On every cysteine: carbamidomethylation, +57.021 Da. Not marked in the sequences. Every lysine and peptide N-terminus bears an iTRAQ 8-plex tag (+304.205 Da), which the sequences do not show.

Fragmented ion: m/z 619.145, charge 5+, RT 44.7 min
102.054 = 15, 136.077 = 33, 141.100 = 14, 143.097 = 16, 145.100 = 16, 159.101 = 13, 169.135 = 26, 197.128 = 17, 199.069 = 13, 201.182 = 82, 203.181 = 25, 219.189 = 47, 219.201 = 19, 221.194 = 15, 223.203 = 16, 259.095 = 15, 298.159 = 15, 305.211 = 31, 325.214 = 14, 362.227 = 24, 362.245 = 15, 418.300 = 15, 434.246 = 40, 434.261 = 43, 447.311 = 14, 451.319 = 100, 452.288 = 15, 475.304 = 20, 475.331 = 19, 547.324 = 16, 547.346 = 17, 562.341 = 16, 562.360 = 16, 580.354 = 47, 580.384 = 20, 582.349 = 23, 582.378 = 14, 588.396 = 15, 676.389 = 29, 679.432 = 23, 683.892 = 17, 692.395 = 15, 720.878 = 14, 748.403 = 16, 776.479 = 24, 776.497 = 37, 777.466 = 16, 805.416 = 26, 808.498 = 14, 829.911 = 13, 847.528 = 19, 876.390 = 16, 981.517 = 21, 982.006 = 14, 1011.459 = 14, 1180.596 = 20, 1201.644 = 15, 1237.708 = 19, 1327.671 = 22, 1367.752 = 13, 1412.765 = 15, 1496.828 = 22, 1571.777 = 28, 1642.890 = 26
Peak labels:
immonium E: 102.054
intact tag: 305.211
b1: 434.261
y1: 451.319
b2: 547.346
y2-H2O: 562.341
y2: 580.354
b3: 676.389
y3: 679.432
b6^2: 683.892
b7^2: 748.403
y4: 776.479
b4: 805.416
y5: 847.528
b11^2: 981.517
b5: 1237.708
b8: 1642.890
Possible identities:
#1 ELEEKEEFFDGVIAAPVEK (99%)
Explained intensity: 34%
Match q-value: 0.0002
Stretches of unproven order: F9-G11, V12-A14

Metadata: The sample was sourced from Arachis hypogaea. Experimental condition: run type: fraction series; material: shell; extract: high-pH reversed-phase peptide fraction; itraq channels: mixed treatment conditions. Cleavage enzyme: trypsin. Acquisition was done on TripleTOF 5600.